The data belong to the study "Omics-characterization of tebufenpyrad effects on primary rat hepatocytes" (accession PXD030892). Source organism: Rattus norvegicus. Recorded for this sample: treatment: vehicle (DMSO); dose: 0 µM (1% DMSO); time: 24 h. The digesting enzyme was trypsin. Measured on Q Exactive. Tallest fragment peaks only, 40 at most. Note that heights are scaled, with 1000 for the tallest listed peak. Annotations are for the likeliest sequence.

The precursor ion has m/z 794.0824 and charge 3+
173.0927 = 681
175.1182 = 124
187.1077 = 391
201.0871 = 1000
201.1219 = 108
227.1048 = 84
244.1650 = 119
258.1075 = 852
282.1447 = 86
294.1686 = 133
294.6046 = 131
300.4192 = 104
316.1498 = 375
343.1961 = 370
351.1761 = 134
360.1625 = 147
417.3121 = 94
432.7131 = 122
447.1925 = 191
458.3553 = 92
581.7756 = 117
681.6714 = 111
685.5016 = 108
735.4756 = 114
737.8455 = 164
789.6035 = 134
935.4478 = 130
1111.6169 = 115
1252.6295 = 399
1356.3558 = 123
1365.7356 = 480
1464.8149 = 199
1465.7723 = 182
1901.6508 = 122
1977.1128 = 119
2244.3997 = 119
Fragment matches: b2 = 201.0871, b3 = 258.1075, a2 = 173.0927, y12 = 1365.7356, y11 = 1252.6295, internal-SV = 187.1077, internal-SVE = 316.1498, y13 = 1464.8149, internal-SVEM = 447.1925, y6 = 735.4756, internal-IS = 201.1219
Suggested sequence: AEGISVEMVVIEDDSAFTVLKK, fairly confident
Mods: none
Molecular formula: C105H174N24O36S
Monoisotopic mass: 2379.2243 Da
Intensity explained: 59%
Protein: Triokinase/FMN cyclase (Tkfc, Q4KLZ6)
Organism: Rattus norvegicus
Neutral mass: 2379.225 Da